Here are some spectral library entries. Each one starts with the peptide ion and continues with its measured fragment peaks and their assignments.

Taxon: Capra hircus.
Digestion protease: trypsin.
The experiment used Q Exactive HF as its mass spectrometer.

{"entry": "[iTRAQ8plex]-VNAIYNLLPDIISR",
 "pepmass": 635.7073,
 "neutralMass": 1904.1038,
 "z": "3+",
 "peaks": [[700.400, 100, "y6"], [589.357, 86, "b3"], [136.076, 72, "imm(Y)"], [702.439, 68, "b4"], [488.315, 52, "y4"], [213.088, 41, "int. PD"], [227.412, 40], [518.319, 40, "b2"], [326.173, 38], [979.554, 29, "b6"], [278.113, 21, "int. YN"], [404.277, 19, "b1"], [110.071, 18], [171.006, 17], [175.120, 17, "y1"], [305.206, 16], [295.184, 14], [1772.541, 13], [590.368, 12], [203.182, 12], [865.500, 12, "b5"], [646.267, 11], [145.932, 11], [212.733, 11], [199.179, 10], [350.705, 10, "y6++"], [421.368, 10]]}
Probability: 0.99

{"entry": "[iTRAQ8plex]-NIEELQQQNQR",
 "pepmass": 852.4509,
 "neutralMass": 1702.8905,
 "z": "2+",
 "peaks": [[1399.692, 100], [419.251, 92, "b1"], [1172.566, 42, "y9"], [1285.651, 33, "y10"], [914.480, 33, "y7"], [1043.523, 31, "y8"], [790.420, 29, "b4"], [175.119, 28, "y1"], [1382.665, 27], [201.182, 21], [661.379, 21, "b3"], [532.335, 19, "b2"], [1182.551, 19], [203.184, 18], [801.396, 17, "y6"], [504.341, 16, "a2"], [147.109, 16], [673.339, 15, "y5"], [1557.788, 15], [903.503, 15, "b5"], [1295.631, 14], [420.235, 14], [1561.787, 12], [1031.560, 11, "b6"], [391.257, 11, "a1"], [400.194, 11, "y3-NH3"], [1400.662, 11], [101.071, 11, "imm(Q)"], [145.100, 9], [545.280, 9, "y4"], [843.938, 9, "parent-NH3++"], [141.092, 9], [303.177, 9, "y2"], [219.192, 9], [1154.548, 8, "y9-H2O"], [205.190, 8], [286.153, 8, "y2-NH3"], [112.087, 8, "imm(R-NH3)"], [383.167, 8], [257.124, 8, "int. QQ"], [221.195, 8], [1485.706, 8], [417.219, 8, "y3"], [486.222, 7], [656.314, 7, "y5-NH3"], [240.098, 7], [1025.510, 7, "y8-H2O"], [1563.807, 7], [158.093, 7, "y1-NH3"], [305.208, 6], [762.417, 6], [1555.773, 6], [159.104, 6], [784.379, 6, "y6-NH3"], [243.109, 6, "int. QN"], [1543.775, 5], [143.110, 5], [633.382, 5, "a3"], [482.199, 5], [1539.772, 5], [242.150, 5, "int. LQ"], [354.135, 5], [1365.632, 5], [528.252, 5, "y4-NH3"]]}
Probability: 0.99

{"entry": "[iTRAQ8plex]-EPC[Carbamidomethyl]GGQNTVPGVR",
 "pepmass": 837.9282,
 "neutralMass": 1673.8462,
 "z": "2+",
 "peaks": [[1242.607, 100], [434.252, 72, "b1"], [428.262, 33, "y4"], [1371.652, 31], [1241.612, 28, "y12"], [175.119, 21, "y1"], [411.235, 20, "y4-NH3"], [201.182, 19], [406.257, 14, "a1"], [147.108, 14], [985.528, 12], [1145.550, 11], [1243.593, 10], [304.226, 10], [1353.640, 9], [219.193, 9], [141.103, 9], [145.100, 9], [697.273, 7], [984.525, 7, "y10"], [1198.580, 7], [305.210, 7], [500.195, 7, "int. PC[Carbamidomethyl]GGQ"], [155.082, 7], [527.329, 6, "y5"], [1151.604, 6], [928.506, 5], [143.104, 5], [1533.754, 5], [254.150, 5, "int. VPG"], [203.184, 5], [1225.588, 5], [258.091, 5], [205.190, 5], [1370.650, 4], [149.117, 4], [614.239, 4, "int. PC[Carbamidomethyl]GGQN"], [1224.602, 4, "y12-NH3"], [797.341, 4], [715.282, 4], [165.118, 4], [163.112, 4], [743.426, 4], [628.381, 4, "y6"], [227.416, 3], [315.112, 3, "int. PC[Carbamidomethyl]G"], [814.356, 3], [742.426, 3, "y7"], [680.243, 3], [158.093, 3, "y1-NH3"], [372.135, 3, "int. PC[Carbamidomethyl]GG"], [1457.689, 3], [368.230, 3], [787.355, 3], [230.097, 3], [1354.621, 3], [1197.596, 3], [389.159, 3], [1535.755, 3], [1144.541, 3, "y11"], [829.431, 3, "parent-NH3++"], [927.503, 3, "y9"], [597.205, 2], [1150.596, 2]]}
Probability: 0.99